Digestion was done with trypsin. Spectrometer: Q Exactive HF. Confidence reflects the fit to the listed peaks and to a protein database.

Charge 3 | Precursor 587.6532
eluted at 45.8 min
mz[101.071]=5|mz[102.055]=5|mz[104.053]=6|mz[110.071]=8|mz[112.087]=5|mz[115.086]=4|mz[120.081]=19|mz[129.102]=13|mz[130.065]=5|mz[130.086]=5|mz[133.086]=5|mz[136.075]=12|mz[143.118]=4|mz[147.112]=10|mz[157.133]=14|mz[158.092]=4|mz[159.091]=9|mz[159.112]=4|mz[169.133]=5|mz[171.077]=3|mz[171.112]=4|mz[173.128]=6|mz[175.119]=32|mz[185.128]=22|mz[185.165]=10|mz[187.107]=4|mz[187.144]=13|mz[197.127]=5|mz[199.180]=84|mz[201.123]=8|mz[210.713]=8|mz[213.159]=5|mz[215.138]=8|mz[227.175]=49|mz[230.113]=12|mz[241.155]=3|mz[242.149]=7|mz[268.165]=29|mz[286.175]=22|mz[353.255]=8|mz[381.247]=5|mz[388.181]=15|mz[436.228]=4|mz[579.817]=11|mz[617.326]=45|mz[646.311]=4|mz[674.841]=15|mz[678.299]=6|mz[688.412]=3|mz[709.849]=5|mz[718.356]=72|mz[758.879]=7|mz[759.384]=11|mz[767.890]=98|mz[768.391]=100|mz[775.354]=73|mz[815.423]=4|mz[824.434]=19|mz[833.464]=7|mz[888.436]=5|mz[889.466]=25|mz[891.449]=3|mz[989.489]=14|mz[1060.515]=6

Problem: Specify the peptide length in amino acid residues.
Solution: 15 residues in total.

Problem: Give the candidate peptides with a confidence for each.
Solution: LLVSDTSRPGWINFR [0.99]

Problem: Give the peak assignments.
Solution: {"768.39": "y13(2+) iso1", "767.89": "y13(2+)", "199.18": "a2", "718.36": "y12(2+)", "227.18": "b2", "617.33": "y10(2+)", "175.12": "y1", "889.47": "y7", "824.43": "y14(2+)", "120.08": "imm(F)", "674.84": "y11(2+)", "759.38": "y13-17(2+)", "185.17": "int. LV-28", "159.09": "imm(W)", "758.88": "y13-18(2+)", "709.85": "y12-17(2+)", "112.09": "imm(R-17)", "213.16": "int. LV", "158.09": "y1-17", "436.23": "y3", "187.11": "int. VS", "159.11": "int. VS-28", "815.42": "y14-18(2+)"}
Probable second peptide in the scan: IATLPGMWER (2+, m/z 587.31): b2 185.13, b3 286.18, y5 678.30, y6 775.35, y7 888.44, y8 989.49, y9 1060.52